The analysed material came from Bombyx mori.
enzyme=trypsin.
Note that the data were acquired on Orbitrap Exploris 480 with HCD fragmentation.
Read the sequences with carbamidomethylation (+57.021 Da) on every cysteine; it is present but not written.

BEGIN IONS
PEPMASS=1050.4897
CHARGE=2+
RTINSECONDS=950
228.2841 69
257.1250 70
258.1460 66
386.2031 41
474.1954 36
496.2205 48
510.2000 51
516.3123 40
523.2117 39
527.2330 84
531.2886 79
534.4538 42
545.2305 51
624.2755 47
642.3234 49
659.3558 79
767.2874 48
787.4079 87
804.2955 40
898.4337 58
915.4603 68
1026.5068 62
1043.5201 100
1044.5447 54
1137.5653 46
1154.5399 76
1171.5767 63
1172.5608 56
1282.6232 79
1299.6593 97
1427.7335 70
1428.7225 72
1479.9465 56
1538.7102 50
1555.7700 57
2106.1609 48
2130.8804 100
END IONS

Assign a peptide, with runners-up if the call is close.
GSNNTAQQQQQQQQQQQK
Assignment confidence: highly likely

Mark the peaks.
- 1043.52: y8
- 1299.66: y10
- 787.41: y6
- 659.36: y5
- 1282.62: y10-NH3
- 531.29: y4
- 1154.54: y9-NH3
- 257.13: int QQ
- 915.46: y7
- 258.15: y2-NH3
- 1171.58: y9
- 1026.51: y8-NH3
- 898.43: y7-NH3
- 1555.77: y12
- 545.23: b6
- 1538.71: y12-NH3
- 642.32: y5-NH3
- 386.20: y3-NH3
- 474.20: b5

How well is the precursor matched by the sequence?
-4.4 ppm, based on a calculated m/z of 1050.4943.

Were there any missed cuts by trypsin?
Zero.

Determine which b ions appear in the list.
b5 and b6.